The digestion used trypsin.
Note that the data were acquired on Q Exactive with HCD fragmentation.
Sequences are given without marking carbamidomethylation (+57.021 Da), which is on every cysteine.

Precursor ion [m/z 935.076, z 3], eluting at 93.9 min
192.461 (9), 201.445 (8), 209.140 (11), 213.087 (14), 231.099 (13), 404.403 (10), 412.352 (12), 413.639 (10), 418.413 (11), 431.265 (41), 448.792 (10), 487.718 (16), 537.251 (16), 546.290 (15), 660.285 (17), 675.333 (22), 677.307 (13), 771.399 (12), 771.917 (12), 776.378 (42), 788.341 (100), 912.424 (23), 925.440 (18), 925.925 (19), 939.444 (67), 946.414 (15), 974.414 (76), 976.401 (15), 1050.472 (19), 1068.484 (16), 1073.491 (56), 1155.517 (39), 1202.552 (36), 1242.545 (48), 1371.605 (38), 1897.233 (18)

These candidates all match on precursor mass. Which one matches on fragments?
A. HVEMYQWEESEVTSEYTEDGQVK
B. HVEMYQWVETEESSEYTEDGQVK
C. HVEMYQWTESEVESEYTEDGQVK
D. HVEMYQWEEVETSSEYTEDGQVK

Choose B, HVEMYQWVETEESSEYTEDGQVK. Ion matches (b and y): 11 for A, 16 for B, 11 for C and 12 for D.

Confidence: confident
Interpreted peaks: {"431.265": "y_4", "546.290": "y_5", "675.333": "y_6", "776.378": "y_7", "939.444": "y_8", "1068.484": "y_9", "1155.517": "y_10", "1242.545": "y_11", "1371.605": "y_12", "660.285": "b_5", "788.341": "b_6", "974.414": "b_7", "487.718": "b_7²⁺", "1073.491": "b_8", "537.251": "b_8²⁺", "1202.552": "b_9", "1050.472": "y_9-H2O", "677.307": "y_12-H2O²⁺", "209.140": "a_2", "213.087": "ET-H2O internal", "231.099": "ET internal"}